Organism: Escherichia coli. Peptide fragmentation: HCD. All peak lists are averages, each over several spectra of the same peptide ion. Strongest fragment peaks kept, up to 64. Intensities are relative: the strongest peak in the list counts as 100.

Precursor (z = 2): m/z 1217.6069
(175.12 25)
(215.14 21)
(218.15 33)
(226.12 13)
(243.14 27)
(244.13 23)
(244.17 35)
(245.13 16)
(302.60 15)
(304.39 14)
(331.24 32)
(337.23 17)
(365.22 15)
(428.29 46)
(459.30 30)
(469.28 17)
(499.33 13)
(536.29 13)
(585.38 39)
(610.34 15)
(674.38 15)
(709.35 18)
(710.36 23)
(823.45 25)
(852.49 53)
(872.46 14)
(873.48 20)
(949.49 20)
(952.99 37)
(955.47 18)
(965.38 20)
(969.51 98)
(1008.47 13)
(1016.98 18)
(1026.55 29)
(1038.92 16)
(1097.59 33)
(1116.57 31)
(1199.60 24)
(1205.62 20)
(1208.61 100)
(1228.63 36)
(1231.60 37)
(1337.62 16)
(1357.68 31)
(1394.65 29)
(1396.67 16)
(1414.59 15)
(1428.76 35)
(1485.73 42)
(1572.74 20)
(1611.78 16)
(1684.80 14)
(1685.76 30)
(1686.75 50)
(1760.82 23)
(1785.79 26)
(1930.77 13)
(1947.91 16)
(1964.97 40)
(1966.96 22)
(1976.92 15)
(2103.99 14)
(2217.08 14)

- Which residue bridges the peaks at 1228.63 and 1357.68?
  The interval measures 129.05 and matches glutamate (E), residue mass 129.04.

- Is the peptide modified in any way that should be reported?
  No, nothing to report.

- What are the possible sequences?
  * ETLADRLNLAMEQSGMSQGALAK, probability 0.98

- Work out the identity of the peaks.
  y2 218.15 | y3 331.24 | y5 459.30 | y7 674.38 | y10 949.49 | y18^2+ 952.99 | b19-NH3^2+ 1008.47 | b19^2+ 1016.98 | b9 1026.55 | b10 1097.59 | p-H2O^2+ 1208.61 | b11 1228.63 | y13 1337.62 | b12 1357.68 | b13 1485.73 | b14 1572.74 | b15-H2O 1611.78 | b16 1760.82 | b20 2103.99 | b21 2217.08